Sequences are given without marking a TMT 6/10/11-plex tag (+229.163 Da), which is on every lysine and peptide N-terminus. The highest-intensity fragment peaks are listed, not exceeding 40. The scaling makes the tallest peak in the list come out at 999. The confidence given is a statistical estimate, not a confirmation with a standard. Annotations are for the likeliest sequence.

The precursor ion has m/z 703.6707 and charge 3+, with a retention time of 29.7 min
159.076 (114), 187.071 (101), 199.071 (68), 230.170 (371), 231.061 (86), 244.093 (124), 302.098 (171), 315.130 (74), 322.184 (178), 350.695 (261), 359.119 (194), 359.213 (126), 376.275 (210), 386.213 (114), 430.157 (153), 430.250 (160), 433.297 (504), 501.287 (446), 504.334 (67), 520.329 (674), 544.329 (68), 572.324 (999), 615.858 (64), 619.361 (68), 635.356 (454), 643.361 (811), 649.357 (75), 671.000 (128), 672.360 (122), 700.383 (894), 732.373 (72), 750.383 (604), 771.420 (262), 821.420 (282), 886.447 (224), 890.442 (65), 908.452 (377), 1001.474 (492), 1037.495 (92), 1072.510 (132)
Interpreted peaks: 376.275: y1, 433.297: y2, 520.329: y3, 635.356: y4, 750.383: y5, 821.420: y6, 908.452: y7, 1037.495: y8, 359.213: b1, 430.250: b2, 501.287: b3, 572.324: b4, 643.361: b5, 700.383: b6, 771.420: b7, 886.447: b8, 1001.474: b9, 1072.510: b10, 732.373: y5-H2O, 890.442: y7-H2O, 544.329: a4, 159.076: SA internal, 187.071: AD internal, 231.061: DD internal, 244.093: GAD internal, 302.098: ADD internal, 315.130: AGAD internal, 359.119: GADD internal, 230.170: whole tag
Interpretation: EAAAAGADDAESADDSGK, 0.99
Formula: C79[13C]8H139N21[15N]2O37 | Calculated mass: 2107.9911 Da | Precursor mass error: -0.4 ppm | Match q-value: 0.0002

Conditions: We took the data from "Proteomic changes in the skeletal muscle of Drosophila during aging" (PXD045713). Organism(s): Drosophila melanogaster. Cleavage enzyme: trypsin. Spectra from Orbitrap Fusion, fragmentation method HCD.